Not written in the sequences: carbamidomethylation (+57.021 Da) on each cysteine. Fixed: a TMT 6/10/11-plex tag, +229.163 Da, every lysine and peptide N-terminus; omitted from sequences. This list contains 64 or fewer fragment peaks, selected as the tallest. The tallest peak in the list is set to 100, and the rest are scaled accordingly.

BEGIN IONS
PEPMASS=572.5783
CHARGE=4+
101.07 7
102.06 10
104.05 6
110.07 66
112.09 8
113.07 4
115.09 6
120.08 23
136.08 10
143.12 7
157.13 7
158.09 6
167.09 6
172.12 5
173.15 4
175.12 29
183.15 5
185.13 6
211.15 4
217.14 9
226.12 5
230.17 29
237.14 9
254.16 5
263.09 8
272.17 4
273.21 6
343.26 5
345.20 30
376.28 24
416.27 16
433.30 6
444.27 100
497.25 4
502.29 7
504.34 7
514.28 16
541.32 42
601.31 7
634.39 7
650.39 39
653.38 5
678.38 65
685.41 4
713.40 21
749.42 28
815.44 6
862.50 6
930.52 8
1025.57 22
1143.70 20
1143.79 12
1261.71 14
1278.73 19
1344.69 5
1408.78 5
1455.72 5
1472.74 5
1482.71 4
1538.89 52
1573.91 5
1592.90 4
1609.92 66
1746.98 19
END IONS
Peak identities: 101.07 [immonium Q] | 110.07 [immonium H] | 112.09 [immonium R-NH3] | 120.08 [immonium F] | 157.13 [AI-CO internal] | 158.09 [y1-NH3+] | 175.12 [y1+] | 183.15 [PL-CO internal] | 185.13 [AI internal] | 211.15 [PL internal] | 226.12 [PQ internal] | 230.17 [intact tag] | 254.16 [PR internal] | 345.20 [b1+] | 416.27 [a2+] | 444.27 [b2+] | 497.25 [y4-NH3+] | 514.28 [y4+] | 541.32 [b3+] | 601.31 [y5+] | 650.39 [a4+] | 678.38 [b4+] | 713.40 [y12++] | 749.42 [b5+] | 815.44 [y7+] | 862.50 [b6+] | 1025.57 [y9+] | 1261.71 [y11-NH3+] | 1278.73 [y11+] | 1408.78 [y12-NH3+] | 1538.89 [y13+] | 1573.91 [b12+] | 1592.90 [y14-NH3+] | 1609.92 [y14+] | 1746.98 [y15+]
Peptide: DVPHAIFPRPLTLSPQNR (99%)
PTMs: only the fixed ones | Theoretical neutral mass: 2286.2800 Da | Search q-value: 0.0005 | Protein: Glucose-6-phosphate 1-dehydrogenase (zwf3, Q0JY26) | Protein positions: 351-368 | Protein's organism: Cupriavidus necator

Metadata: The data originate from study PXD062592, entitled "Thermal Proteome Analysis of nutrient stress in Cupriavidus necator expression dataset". Sample from Cupriavidus necator H16. Sample details: strain: H16; material: cells. Digestion was done with trypsin. Data acquired on Q Exactive. Peaks come from MaxQuant's processed lists, in which most multiply charged fragments are given as 1+.